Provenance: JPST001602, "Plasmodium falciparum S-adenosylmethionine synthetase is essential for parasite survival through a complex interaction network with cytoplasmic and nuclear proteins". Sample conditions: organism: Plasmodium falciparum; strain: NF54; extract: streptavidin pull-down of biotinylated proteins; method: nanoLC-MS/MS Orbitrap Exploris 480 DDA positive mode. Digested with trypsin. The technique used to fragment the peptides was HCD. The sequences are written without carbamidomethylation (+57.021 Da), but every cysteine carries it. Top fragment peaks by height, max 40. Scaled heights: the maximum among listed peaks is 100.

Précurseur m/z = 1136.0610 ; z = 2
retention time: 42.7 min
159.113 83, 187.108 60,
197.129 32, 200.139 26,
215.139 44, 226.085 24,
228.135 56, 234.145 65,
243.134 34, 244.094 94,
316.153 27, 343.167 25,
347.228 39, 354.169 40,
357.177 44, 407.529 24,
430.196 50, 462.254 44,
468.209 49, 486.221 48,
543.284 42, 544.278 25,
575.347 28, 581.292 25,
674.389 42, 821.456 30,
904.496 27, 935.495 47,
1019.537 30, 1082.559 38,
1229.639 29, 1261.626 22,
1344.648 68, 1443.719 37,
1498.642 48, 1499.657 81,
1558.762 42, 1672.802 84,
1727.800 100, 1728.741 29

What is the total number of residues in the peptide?
Residue count: 19.

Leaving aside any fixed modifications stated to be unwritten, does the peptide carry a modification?
No, nothing to report.

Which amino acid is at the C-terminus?
Lysine [K].

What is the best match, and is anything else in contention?
#1 EIENINDVDFFNFNNVLSK [90%]

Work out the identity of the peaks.
234.145 (y2); 347.228 (y3); 674.389 (y6); 821.456 (y7); 935.495 (y8); 1082.559 (y9); 1229.639 (y10); 1344.648 (y11); 1443.719 (y12); 1558.762 (y13); 1672.802 (y14); 243.134 (b2); 486.221 (b4); 354.169 (b3-H2O); 468.209 (b4-H2O); 581.292 (b5-H2O); 215.139 (a2); 200.139 (internal NI-CO); 226.085 (internal EN-H2O); 228.135 (internal NI); 244.094 (internal EN); 357.177 (internal IEN)

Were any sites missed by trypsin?
Count: 0.

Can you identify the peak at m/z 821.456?
Peak at m/z 821.456, assigned y7: the last 7 residues (FNNVLSK), charge 1+.